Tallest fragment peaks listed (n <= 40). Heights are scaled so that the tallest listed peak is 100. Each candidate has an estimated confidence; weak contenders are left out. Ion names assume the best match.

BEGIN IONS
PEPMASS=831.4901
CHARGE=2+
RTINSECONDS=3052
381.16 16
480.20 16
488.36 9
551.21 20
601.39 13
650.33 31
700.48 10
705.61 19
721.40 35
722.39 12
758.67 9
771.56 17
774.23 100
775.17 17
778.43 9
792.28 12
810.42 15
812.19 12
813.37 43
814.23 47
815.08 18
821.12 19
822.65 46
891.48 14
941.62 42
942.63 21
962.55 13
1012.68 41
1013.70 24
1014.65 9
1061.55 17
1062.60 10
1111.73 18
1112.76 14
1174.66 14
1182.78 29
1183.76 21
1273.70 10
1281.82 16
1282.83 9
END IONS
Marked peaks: 381.16 = b3; 480.20 = b4; 488.36 = y4; 551.21 = b5; 601.39 = y5; 650.33 = b6; 700.48 = y6; 705.61 = y14²⁺; 721.40 = b7; 722.39 = b7 isotope; 758.67 = b15²⁺; 771.56 = y7; 774.23 = y15²⁺; 778.43 = b8; 822.65 = precursor-H2O²⁺; 891.48 = b9; 941.62 = y9; 942.63 = y9 isotope; 962.55 = b10; 1012.68 = y10; 1013.70 = y10 isotope; 1061.55 = b11; 1062.60 = b11 isotope; 1111.73 = y11; 1112.76 = y11 isotope; 1174.66 = b12; 1182.78 = y12; 1183.76 = y12 isotope; 1273.70 = b13; 1281.82 = y13; 1282.83 = y13 isotope
Candidate: DHQVAVAGLAVIVNKK
Confidence: very high, 99%
Mods: none; Calculated monoisotopic mass: 1660.9624 Da; Error: +1.9 ppm; Explained intensity: 78%; Backbone bonds with an ion: 14 of 15; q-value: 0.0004; Protein: Phosphate-binding protein PstS 1 (pstS1, Q8E5K2); Location: 102-117; Species: Streptococcus agalactiae; Order taken from the database: N14-K15

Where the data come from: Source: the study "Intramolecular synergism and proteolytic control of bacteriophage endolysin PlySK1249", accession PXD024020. Species in the dataset: Streptococcus agalactiae FSL S3-026 and Streptococcus dysgalactiae subsp. equisimilis SK1249. Protease for the digest: trypsin. Fragment tolerance: 0.5 m/z.